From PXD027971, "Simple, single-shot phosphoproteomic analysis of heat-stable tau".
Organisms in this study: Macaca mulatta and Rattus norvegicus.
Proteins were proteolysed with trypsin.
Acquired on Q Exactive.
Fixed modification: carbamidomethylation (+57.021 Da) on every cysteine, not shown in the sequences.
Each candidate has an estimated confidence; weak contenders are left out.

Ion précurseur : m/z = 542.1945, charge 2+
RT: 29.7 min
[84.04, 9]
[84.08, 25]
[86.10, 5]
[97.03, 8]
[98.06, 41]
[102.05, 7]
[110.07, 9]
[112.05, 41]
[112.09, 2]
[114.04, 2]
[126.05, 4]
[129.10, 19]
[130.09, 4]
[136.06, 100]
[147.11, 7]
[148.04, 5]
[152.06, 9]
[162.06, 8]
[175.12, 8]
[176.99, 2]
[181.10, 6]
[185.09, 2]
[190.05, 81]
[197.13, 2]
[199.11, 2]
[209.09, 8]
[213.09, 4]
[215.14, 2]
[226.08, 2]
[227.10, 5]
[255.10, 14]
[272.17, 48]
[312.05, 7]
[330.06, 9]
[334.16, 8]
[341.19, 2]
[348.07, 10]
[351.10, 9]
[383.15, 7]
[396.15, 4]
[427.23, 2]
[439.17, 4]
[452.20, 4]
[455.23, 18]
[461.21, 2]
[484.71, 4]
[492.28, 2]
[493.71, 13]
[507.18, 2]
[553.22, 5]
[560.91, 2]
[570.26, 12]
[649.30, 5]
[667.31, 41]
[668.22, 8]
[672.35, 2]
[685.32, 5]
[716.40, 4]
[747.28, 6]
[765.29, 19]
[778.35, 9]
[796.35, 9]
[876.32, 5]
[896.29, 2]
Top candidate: [Acetyl]-M[Oxidation]EPDNS[Phospho]PR - 99%
PTMs: acetylation on the N-terminus, oxidation on M1 and phosphorylation on S6; Monoisotopic mass: 1082.3740 Da; Intensity explained: 43%; Bonds covered: 6 of 7; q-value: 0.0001; Protein: Protein phosphatase 1 regulatory subunit 1A (Ppp1r1a, P19103); Position in protein: 1-8
Identified fragments:
m/z 84.04: Imm-E-H2O
m/z 102.05: Imm-E
m/z 112.09: Imm-R-NH3
m/z 162.06: a1
m/z 175.12: y1
m/z 190.05: b1
m/z 255.10: b2-CH4SO
m/z 272.17: y2
m/z 334.16: y6-H3PO4 2+
m/z 341.19: y3-H3PO4
m/z 383.15: y6 2+
m/z 439.17: y3
m/z 455.23: y4-H3PO4
m/z 553.22: y4
m/z 570.26: y5-H3PO4
m/z 667.31: y6-H3PO4
m/z 747.28: y6-H2O
m/z 765.29: y6
m/z 796.35: y7-H3PO4
m/z 876.32: y7-H2O